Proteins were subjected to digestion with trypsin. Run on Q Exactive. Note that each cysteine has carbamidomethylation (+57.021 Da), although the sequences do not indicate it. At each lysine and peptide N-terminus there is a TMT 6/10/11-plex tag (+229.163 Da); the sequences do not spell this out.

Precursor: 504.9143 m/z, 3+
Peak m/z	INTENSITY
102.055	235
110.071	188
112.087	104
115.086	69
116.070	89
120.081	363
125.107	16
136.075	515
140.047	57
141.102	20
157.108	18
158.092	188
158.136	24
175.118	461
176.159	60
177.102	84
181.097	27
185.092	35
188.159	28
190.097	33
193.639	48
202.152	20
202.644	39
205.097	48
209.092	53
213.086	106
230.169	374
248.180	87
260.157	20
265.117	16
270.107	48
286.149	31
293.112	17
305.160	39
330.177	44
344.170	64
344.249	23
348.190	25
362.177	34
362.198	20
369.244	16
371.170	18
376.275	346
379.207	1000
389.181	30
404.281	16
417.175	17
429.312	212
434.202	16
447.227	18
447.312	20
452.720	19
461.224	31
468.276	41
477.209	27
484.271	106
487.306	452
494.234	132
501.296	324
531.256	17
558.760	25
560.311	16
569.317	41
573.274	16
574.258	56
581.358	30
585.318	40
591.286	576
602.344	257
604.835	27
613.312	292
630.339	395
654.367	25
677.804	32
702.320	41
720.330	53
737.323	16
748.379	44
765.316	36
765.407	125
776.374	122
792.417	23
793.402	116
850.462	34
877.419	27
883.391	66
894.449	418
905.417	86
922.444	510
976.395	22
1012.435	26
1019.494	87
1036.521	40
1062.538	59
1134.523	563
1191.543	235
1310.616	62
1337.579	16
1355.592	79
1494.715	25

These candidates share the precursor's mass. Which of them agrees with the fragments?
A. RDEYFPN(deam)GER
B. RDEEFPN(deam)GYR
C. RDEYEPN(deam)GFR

Answer: C, RDEYEPN(deam)GFR. Counting the matched b and y ions gives 10 for A, 6 for B and 15 for C.

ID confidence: 0.99
Labelled peaks:
y1	175.118
y3	379.207
y4	494.234
y5	591.286
y6	720.330
y7	883.391
y8	1012.435
b1++	193.639
b2	501.296
b3	630.339
b4	793.402
b5	922.444
b6	1019.494
b7	1134.523
b8	1191.543
y1-H2O	157.108
y1-NH3	158.092
y2-NH3	305.160
y3-NH3	362.177
y4-NH3	477.209
y5-NH3	574.258
y6-H2O	702.320
b2-NH3	484.271
b3-NH3	613.312
b4-NH3	776.374
b5-NH3	905.417
b5-H2O++	452.720
b7-H2O++	558.760
a3	602.344
a4	765.407
a5	894.449
internal GF-CO	177.102
internal PN(deam)-CO	185.092
internal GF	205.097
internal PN(deam)	213.086
internal EY-CO	265.117
internal PN(deam)G	270.107
internal EY	293.112
internal PN(deam)GF	417.175
imm. E	102.055
imm. R-NH3	112.087
imm. F	120.081
imm. Y	136.075
cleaved tag	230.169